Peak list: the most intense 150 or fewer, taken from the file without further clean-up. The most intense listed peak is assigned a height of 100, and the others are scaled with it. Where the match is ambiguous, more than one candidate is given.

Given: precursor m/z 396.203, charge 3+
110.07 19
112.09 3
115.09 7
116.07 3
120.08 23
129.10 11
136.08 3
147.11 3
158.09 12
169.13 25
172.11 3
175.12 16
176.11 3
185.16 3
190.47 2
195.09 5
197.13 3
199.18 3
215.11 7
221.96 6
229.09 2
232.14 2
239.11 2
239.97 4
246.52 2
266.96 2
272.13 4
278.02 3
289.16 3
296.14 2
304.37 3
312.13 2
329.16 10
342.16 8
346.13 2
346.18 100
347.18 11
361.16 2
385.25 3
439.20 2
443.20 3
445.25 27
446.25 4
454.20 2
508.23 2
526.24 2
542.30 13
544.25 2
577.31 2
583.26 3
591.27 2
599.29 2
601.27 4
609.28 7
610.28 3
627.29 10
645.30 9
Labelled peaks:
175.12  y1
232.14  y2
289.16  y3
346.18  y4
445.25  y5
542.30  y6
342.16  b3
443.20  b4
544.25  b5
645.30  b6
158.09  y1-NH3
215.11  y2-NH3
272.13  y3-NH3
329.16  y4-NH3
526.24  b5-H2O
627.29  b6-H2O
169.13  internal PV-CO
195.09  internal GH
197.13  internal PV
239.11  internal HT
296.14  internal GHT
110.07  Imm-H
112.09  Imm-R-NH3
120.08  Imm-F
347.18  y4+i
446.25  y5+i
Suggested sequence: FGHTTTPVGGGR (prob. 0.99)
Modifications: none
Calculated monoisotopic mass: 1185.5891 Da
Matched intensity: 77%
Cleavages seen: 9 of 11
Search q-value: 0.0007
Residues whose order the peaks leave open: F1-H3

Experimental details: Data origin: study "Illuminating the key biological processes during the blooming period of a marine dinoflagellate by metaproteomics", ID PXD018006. The sample material stems from Prorocentrum donghaiense. The protease used was trypsin. Mass spectrometer Q Exactive HF, fragmentation HCD.